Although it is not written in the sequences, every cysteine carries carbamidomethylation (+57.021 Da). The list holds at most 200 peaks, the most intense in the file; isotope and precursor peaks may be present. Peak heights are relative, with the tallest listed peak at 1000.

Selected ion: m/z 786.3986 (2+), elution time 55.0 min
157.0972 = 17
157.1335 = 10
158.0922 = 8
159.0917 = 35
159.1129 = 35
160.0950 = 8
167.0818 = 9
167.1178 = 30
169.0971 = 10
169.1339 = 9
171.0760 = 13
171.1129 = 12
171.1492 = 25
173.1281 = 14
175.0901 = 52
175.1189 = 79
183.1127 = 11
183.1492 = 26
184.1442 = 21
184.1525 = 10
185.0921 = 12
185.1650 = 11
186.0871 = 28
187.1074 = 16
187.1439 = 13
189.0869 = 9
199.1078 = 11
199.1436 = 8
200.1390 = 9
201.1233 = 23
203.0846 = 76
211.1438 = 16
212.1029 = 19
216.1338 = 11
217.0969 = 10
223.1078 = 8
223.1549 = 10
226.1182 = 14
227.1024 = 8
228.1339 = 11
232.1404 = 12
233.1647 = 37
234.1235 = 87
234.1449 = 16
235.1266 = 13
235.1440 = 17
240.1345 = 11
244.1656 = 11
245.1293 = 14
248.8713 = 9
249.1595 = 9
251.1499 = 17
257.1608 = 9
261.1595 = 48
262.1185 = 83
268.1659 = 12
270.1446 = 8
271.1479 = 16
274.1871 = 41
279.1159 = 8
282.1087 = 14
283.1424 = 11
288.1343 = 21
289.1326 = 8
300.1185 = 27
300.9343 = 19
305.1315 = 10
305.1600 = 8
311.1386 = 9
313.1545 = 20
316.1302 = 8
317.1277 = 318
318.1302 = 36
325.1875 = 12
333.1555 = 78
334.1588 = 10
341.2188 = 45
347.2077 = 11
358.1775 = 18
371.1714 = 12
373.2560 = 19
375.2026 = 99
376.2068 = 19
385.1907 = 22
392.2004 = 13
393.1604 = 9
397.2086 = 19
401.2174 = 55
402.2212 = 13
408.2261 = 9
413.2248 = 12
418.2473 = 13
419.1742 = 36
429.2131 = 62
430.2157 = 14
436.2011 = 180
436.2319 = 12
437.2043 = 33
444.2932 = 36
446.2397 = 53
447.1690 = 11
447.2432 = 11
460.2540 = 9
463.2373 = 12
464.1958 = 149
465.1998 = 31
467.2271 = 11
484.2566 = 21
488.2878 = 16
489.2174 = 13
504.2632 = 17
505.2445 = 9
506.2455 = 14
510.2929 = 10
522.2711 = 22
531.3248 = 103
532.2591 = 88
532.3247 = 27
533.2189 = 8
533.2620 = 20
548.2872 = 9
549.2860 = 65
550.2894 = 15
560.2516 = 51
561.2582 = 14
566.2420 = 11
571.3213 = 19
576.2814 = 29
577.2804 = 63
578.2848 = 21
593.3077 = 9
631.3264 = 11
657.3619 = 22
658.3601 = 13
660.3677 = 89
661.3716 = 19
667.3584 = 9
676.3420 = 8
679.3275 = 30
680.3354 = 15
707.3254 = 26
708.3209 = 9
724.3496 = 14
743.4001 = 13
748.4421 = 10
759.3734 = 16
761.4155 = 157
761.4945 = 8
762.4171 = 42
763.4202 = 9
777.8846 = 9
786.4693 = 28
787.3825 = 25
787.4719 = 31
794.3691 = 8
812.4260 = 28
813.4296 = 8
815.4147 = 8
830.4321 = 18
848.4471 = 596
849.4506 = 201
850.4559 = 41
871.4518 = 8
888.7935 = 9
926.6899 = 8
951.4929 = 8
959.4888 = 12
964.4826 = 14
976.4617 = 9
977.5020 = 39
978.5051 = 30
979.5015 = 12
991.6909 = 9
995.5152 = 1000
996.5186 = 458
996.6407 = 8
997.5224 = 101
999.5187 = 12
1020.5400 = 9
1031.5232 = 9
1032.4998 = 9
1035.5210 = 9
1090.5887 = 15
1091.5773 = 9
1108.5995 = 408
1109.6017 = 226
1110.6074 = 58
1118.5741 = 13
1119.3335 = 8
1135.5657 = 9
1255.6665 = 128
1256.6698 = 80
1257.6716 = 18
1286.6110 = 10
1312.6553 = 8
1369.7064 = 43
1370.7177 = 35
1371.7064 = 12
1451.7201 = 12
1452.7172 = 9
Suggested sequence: MANFLFSTESAVVR
Certainty: very high, 99%
Not ruled out: -
Modified residues: none
Precursor mass error: +0.8 ppm
Share of listed intensity explained: 76%
Precursor neutral mass: 1570.783 Da
Stretches of unproven order: M1-A2
Fragment ions: 158.0922 y1-NH3, 171.0760 int(ST-H2O), 171.1129 int(AV), 171.1492 int(VV-CO), 175.0901 a2, 175.1189 y1, 186.0871 int(AN), 189.0869 int(ST), 199.1436 int(VV), 203.0846 b2, 233.1647 int(FL-CO), 234.1235 int(NF-CO), 235.1266 int(NF-CO) M+1, 257.1608 y2-NH3, 261.1595 int(FL), 262.1185 int(NF), 274.1871 y2, 289.1326 a3, 300.1185 int(STE-H2O), 317.1277 b3, 318.1302 int(STE), 333.1555 int(ANF), 334.1588 int(ANF) M+1, 373.2560 y3, 375.2026 int(NFL), 376.2068 int(NFL) M+1, 408.2261 int(FLF), 436.2011 a4, 437.2043 a4 M+1, 444.2932 y4, 446.2397 int(ANFL), 447.1690 b4-NH3, 447.2432 int(ANFL) M+1, 464.1958 b4, 465.1998 int(FSTE), 522.2711 int(NFLF), 531.3248 y5, 532.3247 y5 M+1, 549.2860 a5, 550.2894 a5 M+1, 560.2516 b5-NH3, 561.2582 b5-NH3 M+1, 577.2804 b5, 578.2848 b5 M+1, 660.3677 y6, 661.3716 y6 M+1, 707.3254 b6-NH3, 724.3496 b6, 743.4001 y7-H2O, 761.4155 y7, 762.4171 y7 M+1, 763.4202 y7 M+2, 777.8846 precursor-NH3++, 830.4321 y8-H2O, 848.4471 y8, 849.4506 y8 M+1, 850.4559 y8 M+2, 977.5020 y9-H2O, 978.5051 y9-H2O M+1, 979.5015 y9-H2O M+2, 995.5152 y9, 996.5186 y9 M+1, 997.5224 y9 M+2, 1090.5887 y10-H2O, 1091.5773 y10-NH3, 1108.5995 y10, 1109.6017 y10 M+1, 1110.6074 y10 M+2, 1255.6665 y11, 1256.6698 y11 M+1, 1257.6716 y11 M+2, 1369.7064 y12, 1370.7177 y12 M+1

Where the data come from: Recorded for this sample: organism: Botrytis cinerea; strain: B05.10; material: mycelium; genotype: wild type; medium: YEPD; extract: anti-lactyllysine enriched tryptic peptides. Digestion of the proteins employed trypsin. The mass spectrometer used was Q Exactive HF, with HCD as the fragmentation method.